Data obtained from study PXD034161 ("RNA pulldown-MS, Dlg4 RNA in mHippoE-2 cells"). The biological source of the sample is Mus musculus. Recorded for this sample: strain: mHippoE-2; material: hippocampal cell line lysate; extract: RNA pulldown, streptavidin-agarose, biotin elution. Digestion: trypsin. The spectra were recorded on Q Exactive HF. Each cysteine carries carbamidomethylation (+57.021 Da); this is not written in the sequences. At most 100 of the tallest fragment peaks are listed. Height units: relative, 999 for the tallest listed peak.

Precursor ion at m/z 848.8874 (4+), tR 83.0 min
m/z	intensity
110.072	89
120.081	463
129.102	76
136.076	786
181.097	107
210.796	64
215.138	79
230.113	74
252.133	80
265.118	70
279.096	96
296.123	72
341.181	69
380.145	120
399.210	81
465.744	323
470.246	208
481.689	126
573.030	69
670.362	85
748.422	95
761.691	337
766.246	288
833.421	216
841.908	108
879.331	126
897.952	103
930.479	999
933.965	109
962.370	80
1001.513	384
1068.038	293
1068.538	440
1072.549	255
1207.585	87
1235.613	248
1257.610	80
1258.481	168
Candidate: NGDM[+15.9949]GGM[+15.9949]ALTYDPTAALQNGFYAAPYSIAHSR
Confidence: 90%
Runners-up: -
Modified residues: oxidation on M4 and oxidation on M7
Share of listed intensity explained: 81%
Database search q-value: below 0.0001
Organism: Mus musculus
Order not shown by the fragments: N1-A8, T10-D12, P13-A16, L17-F21, S27-I28, H30-R32
Assigned peaks:
m/z 930.479: y(8)
m/z 136.076: immonium Y
m/z 120.081: immonium F
m/z 1068.538: y(20)++ isotope
m/z 1001.513: y(9)
m/z 465.744: y(8)++
m/z 1068.038: y(20)++
m/z 766.246: b(8)
m/z 1072.549: y(10)
m/z 1235.613: y(11)
m/z 833.421: y(7)
m/z 470.246: y(4)
m/z 1258.481: b(12)
m/z 879.331: b(9)
m/z 380.145: int. TYD
m/z 897.952: y(16)++
m/z 279.096: int. YD
m/z 110.072: immonium H
m/z 670.362: y(6)
m/z 399.210: y(3)
m/z 962.370: b(10)-H2O
m/z 1257.610: y(23)++
m/z 215.138: int. LT
m/z 265.118: int. TY
m/z 341.181: int. PTAA